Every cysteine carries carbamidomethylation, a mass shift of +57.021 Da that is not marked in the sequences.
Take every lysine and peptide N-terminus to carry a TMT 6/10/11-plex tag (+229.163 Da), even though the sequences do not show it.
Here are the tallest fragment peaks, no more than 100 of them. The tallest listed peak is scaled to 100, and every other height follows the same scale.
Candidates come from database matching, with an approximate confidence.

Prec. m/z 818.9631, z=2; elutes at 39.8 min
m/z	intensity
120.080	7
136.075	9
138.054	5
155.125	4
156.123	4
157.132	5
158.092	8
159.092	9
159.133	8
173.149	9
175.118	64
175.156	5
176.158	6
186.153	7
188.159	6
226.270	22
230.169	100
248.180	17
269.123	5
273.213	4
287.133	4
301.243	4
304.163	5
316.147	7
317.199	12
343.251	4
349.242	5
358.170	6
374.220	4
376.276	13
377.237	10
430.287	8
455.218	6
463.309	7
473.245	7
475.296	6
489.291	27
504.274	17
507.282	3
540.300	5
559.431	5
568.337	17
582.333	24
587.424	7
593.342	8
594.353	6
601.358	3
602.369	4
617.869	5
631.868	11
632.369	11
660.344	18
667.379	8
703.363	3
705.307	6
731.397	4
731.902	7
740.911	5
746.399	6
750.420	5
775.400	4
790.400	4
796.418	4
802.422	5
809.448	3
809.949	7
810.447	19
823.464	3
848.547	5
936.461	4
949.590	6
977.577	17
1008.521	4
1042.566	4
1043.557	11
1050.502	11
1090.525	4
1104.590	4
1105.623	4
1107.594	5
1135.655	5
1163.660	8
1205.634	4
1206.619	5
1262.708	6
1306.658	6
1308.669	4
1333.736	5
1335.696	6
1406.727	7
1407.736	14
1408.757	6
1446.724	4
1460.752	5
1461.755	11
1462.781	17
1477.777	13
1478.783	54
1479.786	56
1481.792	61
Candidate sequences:
1. KNFEWVAER - 99%
Mods: only the fixed ones | Formula: C70[13C]8H119N17[15N]2O19 | Calculated monoisotopic mass: 1635.9139 Da | Precursor error: -1.4 ppm | Share of listed intensity explained: 41% | Cleavages seen: 8 of 8 | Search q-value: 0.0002 | Protein: Bifunctional phosphoribosylaminoimidazole carboxylase/phosphoribosylaminoimidazole succinocarboxamide synthetase (PAICS, P22234) | Position in protein: 247-255 | Organism: Homo sapiens | Observed mass: 1635.912 Da
Peak identities:
120.080,imm F
158.092,y1-NH3
159.092,imm W
175.118,y1
230.169,cleaved tag
287.133,y2-NH3
304.163,y2
358.170,y3-NH3
489.291,b4++
559.431,a1
582.333,b5++
587.424,b1
631.868,b6++
632.369,b6++ isotope
660.344,y5
667.379,b7++
731.902,b8++
809.949,precursor-H2O++
810.447,precursor-NH3++
848.547,b3
936.461,y7
949.590,a4
977.577,b4
1050.502,y8
1135.655,a5
1163.660,b5
1262.708,b6
1462.781,b8

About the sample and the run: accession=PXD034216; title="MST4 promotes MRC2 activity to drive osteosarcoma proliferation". Biological source: Homo sapiens. Conditions of this sample: strain: SaOS-2; material: osteosarcoma cells; tmt mix: MST4 overexpression and empty vector control, three replicates each. Protease: trypsin. The instrument in this experiment was Orbitrap Fusion; ions were fragmented by HCD.